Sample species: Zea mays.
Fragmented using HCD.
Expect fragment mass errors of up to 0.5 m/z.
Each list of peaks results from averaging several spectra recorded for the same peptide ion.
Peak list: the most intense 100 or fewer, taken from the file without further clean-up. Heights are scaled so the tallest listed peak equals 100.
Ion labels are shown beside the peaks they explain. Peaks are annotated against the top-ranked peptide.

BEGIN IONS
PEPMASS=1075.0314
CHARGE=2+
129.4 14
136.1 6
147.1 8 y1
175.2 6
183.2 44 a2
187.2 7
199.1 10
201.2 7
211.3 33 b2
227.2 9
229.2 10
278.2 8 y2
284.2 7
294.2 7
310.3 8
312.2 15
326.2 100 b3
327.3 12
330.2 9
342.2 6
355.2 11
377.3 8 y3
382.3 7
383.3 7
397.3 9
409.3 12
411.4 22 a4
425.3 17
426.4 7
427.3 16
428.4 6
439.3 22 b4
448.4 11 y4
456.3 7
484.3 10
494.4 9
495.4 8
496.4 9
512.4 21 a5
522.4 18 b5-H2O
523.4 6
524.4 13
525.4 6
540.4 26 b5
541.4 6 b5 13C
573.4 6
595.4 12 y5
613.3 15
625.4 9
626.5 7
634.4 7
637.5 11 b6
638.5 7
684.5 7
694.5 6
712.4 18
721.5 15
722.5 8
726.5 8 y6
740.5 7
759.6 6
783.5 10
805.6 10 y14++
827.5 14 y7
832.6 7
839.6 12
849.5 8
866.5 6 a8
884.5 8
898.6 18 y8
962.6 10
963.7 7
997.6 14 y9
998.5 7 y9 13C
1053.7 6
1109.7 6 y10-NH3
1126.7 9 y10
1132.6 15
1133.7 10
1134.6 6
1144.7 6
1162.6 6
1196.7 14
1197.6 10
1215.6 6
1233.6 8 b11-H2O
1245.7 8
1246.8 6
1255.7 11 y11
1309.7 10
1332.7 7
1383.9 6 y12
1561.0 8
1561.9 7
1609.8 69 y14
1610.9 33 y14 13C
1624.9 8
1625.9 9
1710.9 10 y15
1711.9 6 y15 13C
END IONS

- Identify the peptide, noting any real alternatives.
  1. PIDLTPEQEEVATMFAVMK 99%

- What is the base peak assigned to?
  The signal at m/z 326.2 is annotated b3: the first 3 residues (PID), charge 1+.

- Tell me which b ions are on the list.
  b2, b3, b4, b5 and b6.

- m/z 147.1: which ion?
  The m/z 147.1 peak is y1, meaning the last residue (K), charge 1+.